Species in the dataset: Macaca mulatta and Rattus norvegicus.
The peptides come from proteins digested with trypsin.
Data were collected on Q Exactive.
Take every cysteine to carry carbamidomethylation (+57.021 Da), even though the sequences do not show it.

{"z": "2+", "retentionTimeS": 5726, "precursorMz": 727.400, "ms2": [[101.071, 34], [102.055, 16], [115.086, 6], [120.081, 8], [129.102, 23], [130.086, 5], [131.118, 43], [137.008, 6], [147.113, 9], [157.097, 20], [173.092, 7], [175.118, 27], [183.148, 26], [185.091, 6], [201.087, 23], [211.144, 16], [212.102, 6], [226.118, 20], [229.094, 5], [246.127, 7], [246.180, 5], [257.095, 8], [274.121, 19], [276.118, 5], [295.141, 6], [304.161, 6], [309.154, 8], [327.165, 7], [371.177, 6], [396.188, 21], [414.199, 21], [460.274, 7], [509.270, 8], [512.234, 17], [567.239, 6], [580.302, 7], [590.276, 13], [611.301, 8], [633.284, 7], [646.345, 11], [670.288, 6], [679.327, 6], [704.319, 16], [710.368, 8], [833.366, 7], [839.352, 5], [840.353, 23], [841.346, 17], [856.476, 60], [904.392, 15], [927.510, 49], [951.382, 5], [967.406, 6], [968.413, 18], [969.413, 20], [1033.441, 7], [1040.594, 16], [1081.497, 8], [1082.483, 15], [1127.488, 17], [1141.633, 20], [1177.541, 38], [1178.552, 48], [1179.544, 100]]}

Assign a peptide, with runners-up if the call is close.
SPQTLAPIGEDVVK
ID confidence: confident, 99%

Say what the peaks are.
immonium Q = 101.071, immonium E = 102.055, y1-H2O = 129.102, y1-NH3 = 130.086, y1 = 147.113, a2 = 157.097, b2 = 185.091, y2 = 246.180, b3-H2O = 295.141, PQT-H2O internal = 309.154, PQT internal = 327.165, b4-H2O = 396.188, b4 = 414.199, y4 = 460.274, b5-H2O = 509.270, PIGED internal = 512.234, b6-H2O = 580.302, PIGEDV internal = 611.301, y6 = 646.345, y8 = 856.476, y9 = 927.510, y10 = 1040.594, y11 = 1141.633

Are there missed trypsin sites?
There are none.

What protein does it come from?
Symplekin (SYMPK, I0FJW9, Macaca mulatta), residues 1243 to 1256.